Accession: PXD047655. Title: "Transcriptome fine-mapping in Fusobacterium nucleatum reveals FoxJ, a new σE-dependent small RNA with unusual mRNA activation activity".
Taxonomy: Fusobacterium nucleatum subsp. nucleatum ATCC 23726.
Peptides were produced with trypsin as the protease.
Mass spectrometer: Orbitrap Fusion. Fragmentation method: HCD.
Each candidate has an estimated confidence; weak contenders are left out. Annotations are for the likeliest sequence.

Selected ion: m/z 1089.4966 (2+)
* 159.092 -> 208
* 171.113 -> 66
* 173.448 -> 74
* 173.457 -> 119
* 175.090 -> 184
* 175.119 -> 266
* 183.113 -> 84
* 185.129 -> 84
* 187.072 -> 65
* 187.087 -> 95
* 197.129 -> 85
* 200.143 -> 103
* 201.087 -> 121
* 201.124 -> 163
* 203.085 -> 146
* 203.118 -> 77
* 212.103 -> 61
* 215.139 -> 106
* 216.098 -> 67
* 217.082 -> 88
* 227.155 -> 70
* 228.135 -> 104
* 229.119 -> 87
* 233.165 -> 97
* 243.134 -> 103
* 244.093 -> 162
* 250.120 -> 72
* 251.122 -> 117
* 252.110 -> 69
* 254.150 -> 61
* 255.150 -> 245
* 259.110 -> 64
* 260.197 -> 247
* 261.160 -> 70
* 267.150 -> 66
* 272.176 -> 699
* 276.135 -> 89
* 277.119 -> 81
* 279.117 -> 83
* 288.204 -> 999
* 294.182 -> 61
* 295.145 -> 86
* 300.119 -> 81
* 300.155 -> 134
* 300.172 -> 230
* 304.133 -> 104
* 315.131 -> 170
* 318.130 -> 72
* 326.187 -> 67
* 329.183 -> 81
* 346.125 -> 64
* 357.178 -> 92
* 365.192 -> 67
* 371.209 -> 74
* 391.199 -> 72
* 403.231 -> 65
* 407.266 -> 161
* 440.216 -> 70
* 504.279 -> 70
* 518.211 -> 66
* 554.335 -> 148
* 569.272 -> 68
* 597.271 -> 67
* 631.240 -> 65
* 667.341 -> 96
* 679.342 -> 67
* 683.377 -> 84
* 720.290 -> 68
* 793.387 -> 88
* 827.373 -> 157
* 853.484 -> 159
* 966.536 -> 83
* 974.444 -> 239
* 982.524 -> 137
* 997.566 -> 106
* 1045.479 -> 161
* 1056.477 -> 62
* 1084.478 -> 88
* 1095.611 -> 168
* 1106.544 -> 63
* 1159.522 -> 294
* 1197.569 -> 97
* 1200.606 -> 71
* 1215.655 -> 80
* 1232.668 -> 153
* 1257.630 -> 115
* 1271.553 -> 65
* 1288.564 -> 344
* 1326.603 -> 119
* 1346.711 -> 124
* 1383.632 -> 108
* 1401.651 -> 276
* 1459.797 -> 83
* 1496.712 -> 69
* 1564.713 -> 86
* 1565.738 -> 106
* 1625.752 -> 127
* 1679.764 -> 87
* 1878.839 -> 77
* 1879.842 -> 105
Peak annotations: 159.09 [immonium W], 175.12 [y1], 272.18 [a2], 288.20 [y2], 300.17 [b2], 315.13 [int. AEN], 357.18 [int. LEN], 371.21 [b3], 391.20 [int. NYL], 403.23 [y3], 504.28 [y4], 597.27 [b5-NH3], 667.34 [y5], 827.37 [y6], 974.44 [y7], 1045.48 [y8], 1159.52 [y9], 1288.56 [y10], 1383.63 [y11-H2O], 1401.65 [y11], 1564.71 [y12], 1878.84 [y15], 1879.84 [y15 M+1]
Shortlist:
* WIAENYLENAFC[Carbamidomethyl]YTDIR: 0.90
Formula: C99H140N24O30S
Calculated monoisotopic mass: 2176.9888 Da
Precursor mass error: -4.7 ppm
Share of listed intensity explained: 40%
Cleavages seen: 14 of 16
Protein's organism: Fusobacterium nucleatum
Probably mixed in: AMTSEEALNHLEGLEFFIK, charge 2, m/z 1090.04; its peaks: 203.09 [b2], 260.20 [y2], 304.13 [b3], 407.27 [y3], 554.34 [y4], 683.38 [y5], 720.29 [b7], 853.48 [y7], 982.52 [y8], 1084.48 [b10], 1095.61 [y9], 1232.67 [y10], 1326.60 [b12], 1346.71 [y11], 1459.80 [y12], 1496.71 [b14], 1625.75 [b15]